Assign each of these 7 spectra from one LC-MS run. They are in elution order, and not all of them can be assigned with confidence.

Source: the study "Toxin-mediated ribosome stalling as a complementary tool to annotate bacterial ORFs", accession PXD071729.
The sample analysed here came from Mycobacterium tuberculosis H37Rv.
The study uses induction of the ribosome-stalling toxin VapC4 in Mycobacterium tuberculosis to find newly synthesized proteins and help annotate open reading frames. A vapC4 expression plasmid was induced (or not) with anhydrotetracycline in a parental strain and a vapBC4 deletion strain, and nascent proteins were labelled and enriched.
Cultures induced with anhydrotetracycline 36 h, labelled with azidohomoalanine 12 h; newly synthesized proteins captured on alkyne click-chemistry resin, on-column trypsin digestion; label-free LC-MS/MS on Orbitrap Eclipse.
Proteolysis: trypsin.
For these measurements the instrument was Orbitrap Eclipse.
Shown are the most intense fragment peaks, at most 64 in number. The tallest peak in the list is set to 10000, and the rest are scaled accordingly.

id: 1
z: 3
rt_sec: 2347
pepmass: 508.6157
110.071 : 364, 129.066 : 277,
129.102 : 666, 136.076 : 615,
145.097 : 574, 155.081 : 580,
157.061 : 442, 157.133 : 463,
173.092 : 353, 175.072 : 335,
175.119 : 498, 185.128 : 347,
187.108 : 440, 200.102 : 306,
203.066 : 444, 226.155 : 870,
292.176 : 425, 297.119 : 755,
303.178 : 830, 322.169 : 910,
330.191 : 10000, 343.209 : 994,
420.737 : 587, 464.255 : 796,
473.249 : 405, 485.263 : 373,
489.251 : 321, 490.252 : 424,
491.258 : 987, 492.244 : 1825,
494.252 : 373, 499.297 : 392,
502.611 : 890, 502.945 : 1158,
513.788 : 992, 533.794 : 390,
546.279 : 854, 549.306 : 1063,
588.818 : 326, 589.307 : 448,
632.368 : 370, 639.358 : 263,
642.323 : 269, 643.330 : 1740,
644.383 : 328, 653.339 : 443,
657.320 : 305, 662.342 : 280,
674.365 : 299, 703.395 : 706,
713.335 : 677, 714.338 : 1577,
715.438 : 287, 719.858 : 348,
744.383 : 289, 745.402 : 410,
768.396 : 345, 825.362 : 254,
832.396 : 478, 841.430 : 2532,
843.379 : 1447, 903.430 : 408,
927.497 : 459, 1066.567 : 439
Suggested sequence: QANLAVSHAESIRK, strong
Annotation: y5 at 632.368, y7++ +HA at 420.737, y8 +S at 927.497, y8++ at 464.255, y9++ +V at 513.788, y10++ +A at 549.306, b2 +QA at 200.102, y1-H2O at 129.102, b3-NH3 at 297.119, parent-H2O+++ at 502.611, Imm-H at 110.071, parent-H2O+++ iso1 at 502.945
Probably co-isolated: SDEQPKPTPGWQR [z=3] - y1 at 175.119, b2 at 203.066, y2 at 303.178, y4 at 546.279, y5 at 643.330, y6 at 744.383, y7 at 841.430

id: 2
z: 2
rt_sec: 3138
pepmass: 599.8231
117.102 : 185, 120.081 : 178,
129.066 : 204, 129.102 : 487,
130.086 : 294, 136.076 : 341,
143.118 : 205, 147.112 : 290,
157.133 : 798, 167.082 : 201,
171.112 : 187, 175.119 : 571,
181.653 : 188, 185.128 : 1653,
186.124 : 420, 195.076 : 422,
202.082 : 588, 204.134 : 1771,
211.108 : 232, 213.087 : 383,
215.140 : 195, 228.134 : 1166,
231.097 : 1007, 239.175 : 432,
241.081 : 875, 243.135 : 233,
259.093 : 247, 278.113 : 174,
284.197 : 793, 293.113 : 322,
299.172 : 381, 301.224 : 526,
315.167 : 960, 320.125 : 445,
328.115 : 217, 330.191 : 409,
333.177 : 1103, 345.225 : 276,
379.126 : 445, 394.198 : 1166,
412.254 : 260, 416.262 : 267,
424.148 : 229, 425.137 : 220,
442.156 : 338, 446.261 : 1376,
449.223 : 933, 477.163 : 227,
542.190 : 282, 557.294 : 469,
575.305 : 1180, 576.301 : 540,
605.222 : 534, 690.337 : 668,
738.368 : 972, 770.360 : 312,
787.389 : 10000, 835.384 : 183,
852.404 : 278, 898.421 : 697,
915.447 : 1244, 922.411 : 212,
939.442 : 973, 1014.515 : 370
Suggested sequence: IAVQPGGC[+57.0215]AGLR, very strong
Annotation: y1 +R at 175.119, y3 +GL at 345.225, y4 +A at 416.262, y7 +GGC[+57.0215] at 690.337, y8 +P at 787.389, y8++ at 394.198, y9 +Q at 915.447, y10 +V at 1014.515, b2 +IA at 185.128, b3 +V at 284.197, b4 +Q at 412.254, y8-NH3 at 770.360, y9-NH3 at 898.421, a2 at 157.133, int(AG) at 129.066, int(AV-CO) at 143.118, int(AV) at 171.112, int(VQ) at 228.134, int(AVQ) at 299.172

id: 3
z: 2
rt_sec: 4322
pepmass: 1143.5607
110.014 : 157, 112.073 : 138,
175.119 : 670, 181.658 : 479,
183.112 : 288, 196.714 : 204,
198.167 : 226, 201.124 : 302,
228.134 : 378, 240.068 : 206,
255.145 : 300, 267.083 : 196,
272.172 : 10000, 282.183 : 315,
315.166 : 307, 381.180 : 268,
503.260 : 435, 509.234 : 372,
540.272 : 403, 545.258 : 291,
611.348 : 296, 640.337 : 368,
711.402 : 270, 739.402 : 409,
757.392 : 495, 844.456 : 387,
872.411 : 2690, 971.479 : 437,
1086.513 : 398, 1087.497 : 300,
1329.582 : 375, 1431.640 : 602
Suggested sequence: VTVQSELVTNEDVPETSADPR, strong
Annotation: y1 +R at 175.119, y2 +P at 272.172, y8 at 872.411, y9 +V at 971.479, y10 +D at 1086.513, y12 +NE at 1329.582, b2 +VT at 201.124, y2-NH3 at 255.145, b2-H2O at 183.112, b3-H2O at 282.183, b7-H2O at 739.402, int(VQ) at 228.134, int(VQS) at 315.166

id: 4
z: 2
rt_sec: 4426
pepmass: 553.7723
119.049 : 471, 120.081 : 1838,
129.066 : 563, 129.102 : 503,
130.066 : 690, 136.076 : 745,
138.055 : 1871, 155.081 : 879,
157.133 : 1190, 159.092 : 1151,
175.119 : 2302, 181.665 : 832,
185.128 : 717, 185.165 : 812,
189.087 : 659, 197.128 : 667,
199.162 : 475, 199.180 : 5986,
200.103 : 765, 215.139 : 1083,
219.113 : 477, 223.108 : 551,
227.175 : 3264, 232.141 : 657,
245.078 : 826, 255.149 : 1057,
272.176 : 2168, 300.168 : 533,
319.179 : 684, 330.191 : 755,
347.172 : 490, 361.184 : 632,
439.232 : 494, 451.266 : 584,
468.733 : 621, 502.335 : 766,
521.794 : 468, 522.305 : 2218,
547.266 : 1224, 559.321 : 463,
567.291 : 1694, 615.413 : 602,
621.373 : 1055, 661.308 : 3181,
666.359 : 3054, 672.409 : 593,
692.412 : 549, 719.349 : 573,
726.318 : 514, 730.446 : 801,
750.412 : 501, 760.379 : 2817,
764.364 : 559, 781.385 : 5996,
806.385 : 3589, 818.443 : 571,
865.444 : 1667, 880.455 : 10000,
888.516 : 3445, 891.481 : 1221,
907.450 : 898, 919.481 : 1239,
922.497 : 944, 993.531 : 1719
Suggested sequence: AGAFVNWEGR, very strong
Annotation: y1 +R at 175.119, y2 +G at 232.141, y3 +E at 361.184, y4 +W at 547.266, y5 +N at 661.308, y6 +V at 760.379, y7 +F at 907.450, b2 +AG at 129.066, b3 +A at 200.103, b4 +F at 347.172, a4 at 319.179, Imm-F at 120.081, Imm-W at 159.092
Probably co-isolated: LLVDVQYTR [z=2] - b2 at 227.175, y3 at 439.232, y4 at 567.291, y5 at 666.359, y6 at 781.385, y7 at 880.455

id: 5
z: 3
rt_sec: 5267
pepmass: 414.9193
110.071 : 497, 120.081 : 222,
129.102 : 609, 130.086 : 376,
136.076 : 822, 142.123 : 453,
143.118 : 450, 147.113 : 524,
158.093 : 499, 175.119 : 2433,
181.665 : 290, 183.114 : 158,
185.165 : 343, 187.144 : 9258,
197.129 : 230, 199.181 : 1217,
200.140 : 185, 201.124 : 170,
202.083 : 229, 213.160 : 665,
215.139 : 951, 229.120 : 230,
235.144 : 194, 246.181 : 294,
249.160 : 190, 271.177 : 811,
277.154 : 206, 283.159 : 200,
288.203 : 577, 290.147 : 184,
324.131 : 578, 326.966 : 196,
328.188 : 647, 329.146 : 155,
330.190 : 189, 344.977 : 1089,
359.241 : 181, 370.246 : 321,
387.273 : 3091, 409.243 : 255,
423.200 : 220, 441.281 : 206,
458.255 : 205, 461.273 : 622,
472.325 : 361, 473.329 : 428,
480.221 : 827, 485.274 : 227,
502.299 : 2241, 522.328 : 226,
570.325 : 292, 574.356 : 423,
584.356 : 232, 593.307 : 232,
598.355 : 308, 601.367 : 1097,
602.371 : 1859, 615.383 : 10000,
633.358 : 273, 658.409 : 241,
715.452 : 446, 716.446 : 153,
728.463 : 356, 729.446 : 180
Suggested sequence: KIQAEVLSNLK, strong
Annotation: y1 +K at 147.113, y4 +SNL at 461.273, y5 +L at 574.356, b3 +KIQ at 370.246, b4 +A at 441.281, b5 +E at 570.325, y1-H2O at 129.102, y1-NH3 at 130.086, b5-NH3++ at 277.154, parent-NH3+++ at 409.243
Probably co-isolated: DAHVGIQLYVK [z=3] - y2 at 246.181, b3 at 324.131, b4 at 423.200, b5 at 480.221, y4 at 522.328, b6 at 593.307

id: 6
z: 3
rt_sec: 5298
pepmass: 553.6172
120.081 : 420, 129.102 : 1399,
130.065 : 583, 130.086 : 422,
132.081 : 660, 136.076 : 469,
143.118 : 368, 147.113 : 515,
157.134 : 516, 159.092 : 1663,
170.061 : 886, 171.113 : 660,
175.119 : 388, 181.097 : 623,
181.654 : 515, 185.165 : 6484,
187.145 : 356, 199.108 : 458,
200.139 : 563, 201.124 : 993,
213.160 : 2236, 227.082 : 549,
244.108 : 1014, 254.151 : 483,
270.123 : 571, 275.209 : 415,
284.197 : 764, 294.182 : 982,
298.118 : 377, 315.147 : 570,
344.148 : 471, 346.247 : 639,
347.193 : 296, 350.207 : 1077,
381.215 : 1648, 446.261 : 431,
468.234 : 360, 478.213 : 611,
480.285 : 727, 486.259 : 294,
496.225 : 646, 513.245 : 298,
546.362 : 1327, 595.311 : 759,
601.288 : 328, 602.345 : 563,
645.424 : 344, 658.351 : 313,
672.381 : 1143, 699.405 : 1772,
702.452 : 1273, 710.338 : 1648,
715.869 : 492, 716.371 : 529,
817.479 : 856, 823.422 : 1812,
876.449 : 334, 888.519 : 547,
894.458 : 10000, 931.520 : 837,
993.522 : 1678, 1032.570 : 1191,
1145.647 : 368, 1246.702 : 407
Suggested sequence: DLDIDLVDAQETRR, weak
Annotation: y1 +R at 175.119, y11++ at 658.351, y12++ +D at 715.869, b3 +DLD at 344.148, a2 at 201.124, y12++ iso1 at 716.371
Probably co-isolated: IVALDDVSFK [z=2] - y1 at 147.113, b2 at 213.160, b3 at 284.197, y2 at 294.182, y3 at 381.215, y4 at 480.285, y5 at 595.311, y6 at 710.338, y7 at 823.422, y8 at 894.458, y9 at 993.522

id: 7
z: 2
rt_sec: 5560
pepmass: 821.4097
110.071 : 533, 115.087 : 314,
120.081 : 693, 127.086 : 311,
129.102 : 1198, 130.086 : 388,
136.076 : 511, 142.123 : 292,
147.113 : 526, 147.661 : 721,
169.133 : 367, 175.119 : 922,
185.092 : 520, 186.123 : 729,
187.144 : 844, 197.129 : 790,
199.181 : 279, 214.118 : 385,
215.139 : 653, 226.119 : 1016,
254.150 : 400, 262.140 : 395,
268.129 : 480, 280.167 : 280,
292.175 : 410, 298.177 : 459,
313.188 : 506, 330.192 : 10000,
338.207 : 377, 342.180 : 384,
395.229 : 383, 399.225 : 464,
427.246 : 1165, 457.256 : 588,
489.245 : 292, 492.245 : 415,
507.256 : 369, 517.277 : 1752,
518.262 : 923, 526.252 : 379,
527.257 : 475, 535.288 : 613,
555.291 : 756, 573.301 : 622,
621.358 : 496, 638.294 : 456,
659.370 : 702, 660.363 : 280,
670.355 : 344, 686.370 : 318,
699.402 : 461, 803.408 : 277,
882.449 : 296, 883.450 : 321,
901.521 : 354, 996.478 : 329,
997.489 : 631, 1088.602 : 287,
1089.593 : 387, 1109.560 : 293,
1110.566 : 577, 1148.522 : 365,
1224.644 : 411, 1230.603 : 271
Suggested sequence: [-17.0265]-QIIGVEDAYHIESGK, strong
Annotation: y1 +K at 147.113, y6 at 670.355, y10 at 1148.522, b3 +[-17.0265]-QII at 338.207, b4 +G at 395.229, y1-H2O at 129.102, y1-NH3 at 130.086, y2-H2O at 186.123, a2 at 197.129, Imm-H at 110.071, Imm-Y at 136.076